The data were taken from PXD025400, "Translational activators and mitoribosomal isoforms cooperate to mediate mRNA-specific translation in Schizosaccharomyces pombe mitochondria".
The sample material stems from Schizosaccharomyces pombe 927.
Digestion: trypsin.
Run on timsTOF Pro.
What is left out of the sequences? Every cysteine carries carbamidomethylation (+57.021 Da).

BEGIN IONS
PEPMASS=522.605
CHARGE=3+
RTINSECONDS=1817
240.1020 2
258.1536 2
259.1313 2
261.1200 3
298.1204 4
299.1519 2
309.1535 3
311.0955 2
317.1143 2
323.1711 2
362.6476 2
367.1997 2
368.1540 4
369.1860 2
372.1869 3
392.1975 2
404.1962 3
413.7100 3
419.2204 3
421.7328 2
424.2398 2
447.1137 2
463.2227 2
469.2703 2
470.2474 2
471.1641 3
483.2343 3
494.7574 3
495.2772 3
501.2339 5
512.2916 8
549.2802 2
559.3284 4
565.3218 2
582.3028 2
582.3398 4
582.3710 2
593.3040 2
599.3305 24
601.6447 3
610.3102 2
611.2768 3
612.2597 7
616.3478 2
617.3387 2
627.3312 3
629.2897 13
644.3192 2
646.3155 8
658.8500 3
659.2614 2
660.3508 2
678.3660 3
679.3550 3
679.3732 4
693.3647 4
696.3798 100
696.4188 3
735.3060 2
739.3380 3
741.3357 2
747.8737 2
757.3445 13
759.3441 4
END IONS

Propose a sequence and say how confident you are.
1. DQKEQQIPSTVHR, secure, 99%

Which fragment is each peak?
b3: 372.19
y8 2+: 469.27
y4-NH3: 495.28
b4: 501.23
y4: 512.29
y5-NH3: 582.30
y5: 599.33
b5-H2O: 611.28
b5-NH3: 612.26
b5: 629.29
y6-H2O: 678.37
y6-NH3: 679.36
y6: 696.38
b6-H2O: 739.34
b6: 757.34

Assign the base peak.
m/z 696.3798 = y6; the last 6 residues (PSTVHR), charge 1+.

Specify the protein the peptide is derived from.
Small ribosomal subunit protein uS10 (rps20, O74893), residues 7 to 19.

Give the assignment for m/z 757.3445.
The peak at m/z 757.3445 belongs to b6, i.e. the first 6 residues (DQKEQQ), charge 1+.

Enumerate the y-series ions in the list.
y4, y5, y6 and y8.